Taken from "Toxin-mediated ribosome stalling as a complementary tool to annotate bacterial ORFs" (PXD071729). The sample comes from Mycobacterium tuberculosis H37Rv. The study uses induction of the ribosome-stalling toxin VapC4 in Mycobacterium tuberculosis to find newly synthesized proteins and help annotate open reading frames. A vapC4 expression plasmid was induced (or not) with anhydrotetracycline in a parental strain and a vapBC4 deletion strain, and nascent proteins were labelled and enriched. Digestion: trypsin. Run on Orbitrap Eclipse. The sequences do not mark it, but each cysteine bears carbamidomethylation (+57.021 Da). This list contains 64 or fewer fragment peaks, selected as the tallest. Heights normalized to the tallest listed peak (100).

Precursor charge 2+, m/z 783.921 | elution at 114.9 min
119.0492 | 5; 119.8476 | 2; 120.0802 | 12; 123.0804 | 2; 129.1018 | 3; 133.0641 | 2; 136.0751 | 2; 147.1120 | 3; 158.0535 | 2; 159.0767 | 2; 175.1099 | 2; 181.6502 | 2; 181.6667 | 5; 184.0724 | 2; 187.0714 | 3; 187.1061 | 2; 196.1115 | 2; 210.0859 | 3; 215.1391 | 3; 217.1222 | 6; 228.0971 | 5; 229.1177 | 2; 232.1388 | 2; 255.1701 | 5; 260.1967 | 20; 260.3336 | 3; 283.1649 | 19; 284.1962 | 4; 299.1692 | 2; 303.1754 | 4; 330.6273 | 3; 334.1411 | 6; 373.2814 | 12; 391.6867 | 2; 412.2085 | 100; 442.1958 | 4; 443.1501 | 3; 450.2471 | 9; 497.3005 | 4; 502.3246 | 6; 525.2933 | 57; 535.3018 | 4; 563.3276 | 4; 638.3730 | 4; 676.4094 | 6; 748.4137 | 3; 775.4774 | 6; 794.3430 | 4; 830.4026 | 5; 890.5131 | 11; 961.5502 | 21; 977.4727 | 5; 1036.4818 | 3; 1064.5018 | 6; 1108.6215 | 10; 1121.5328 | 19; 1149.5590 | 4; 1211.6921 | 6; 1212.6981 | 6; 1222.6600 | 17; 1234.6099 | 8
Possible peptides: {"ASSVNFADVLIAFGR": "99%"}
Modifications: none
Chemical formula: C71H111N19O21
Calculated mass: 1565.8202 Da
Bond coverage: 11 of 14
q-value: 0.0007
Organism: Mycobacterium tuberculosis
Observed mass: 1565.827 Da
Stretches of unproven order: S3-V4, A12-F13, G14-R15
Identified fragments:
* 120.0802 = imm F
* 159.0767 = b_2
* 228.0971 = b_3-H2O
* 232.1388 = y_2
* 334.1411 = internal-FAD
* 442.1958 = b_5-NH3
* 450.2471 = y_4
* 563.3276 = y_5
* 676.4094 = y_6
* 748.4137 = y_14^2
* 775.4774 = y_7
* 890.5131 = y_8
* 961.5502 = y_9
* 1108.6215 = y_10
* 1222.6600 = y_11